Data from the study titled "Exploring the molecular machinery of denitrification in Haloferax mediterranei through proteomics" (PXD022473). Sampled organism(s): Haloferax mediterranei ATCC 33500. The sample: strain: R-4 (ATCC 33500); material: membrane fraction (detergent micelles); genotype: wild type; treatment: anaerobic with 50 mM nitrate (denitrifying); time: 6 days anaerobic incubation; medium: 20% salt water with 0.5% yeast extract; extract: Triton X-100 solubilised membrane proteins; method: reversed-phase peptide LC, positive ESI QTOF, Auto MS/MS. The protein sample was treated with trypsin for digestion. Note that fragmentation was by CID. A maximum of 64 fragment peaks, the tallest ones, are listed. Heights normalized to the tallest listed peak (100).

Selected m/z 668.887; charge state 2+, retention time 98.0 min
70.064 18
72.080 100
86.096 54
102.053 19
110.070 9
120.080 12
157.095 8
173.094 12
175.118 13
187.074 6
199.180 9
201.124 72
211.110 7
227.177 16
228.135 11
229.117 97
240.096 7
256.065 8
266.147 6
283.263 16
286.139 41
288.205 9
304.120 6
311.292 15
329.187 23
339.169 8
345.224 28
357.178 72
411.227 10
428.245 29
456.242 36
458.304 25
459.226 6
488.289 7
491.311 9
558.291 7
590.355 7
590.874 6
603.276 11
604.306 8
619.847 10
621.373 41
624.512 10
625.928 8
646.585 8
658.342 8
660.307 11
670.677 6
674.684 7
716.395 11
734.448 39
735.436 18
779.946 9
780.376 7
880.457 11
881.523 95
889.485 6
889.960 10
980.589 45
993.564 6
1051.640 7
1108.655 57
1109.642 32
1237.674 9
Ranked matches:
  VEGAVFLYLGLR (prob. 0.99)
Mods: none
Formula: C64H101N15O16
Calculated monoisotopic mass: 1335.7551 Da
Share of listed intensity explained: 67%
Bonds covered: 11 of 11
Fragment ions:
  175.118 y1
  288.205 y2
  345.224 y3
  458.304 y4
  621.373 y5
  734.448 y6
  881.523 y7
  980.589 y8
  1051.640 y9
  1108.655 y10
  1237.674 y11
  229.117 b2
  286.139 b3
  357.178 b4
  456.242 b5
  716.395 b7
  211.110 b2-H2O
  339.169 b4-H2O
  201.124 a2
  228.135 int. GAV
  72.080 Imm-V
  86.096 Imm-L/I
  120.080 Imm-F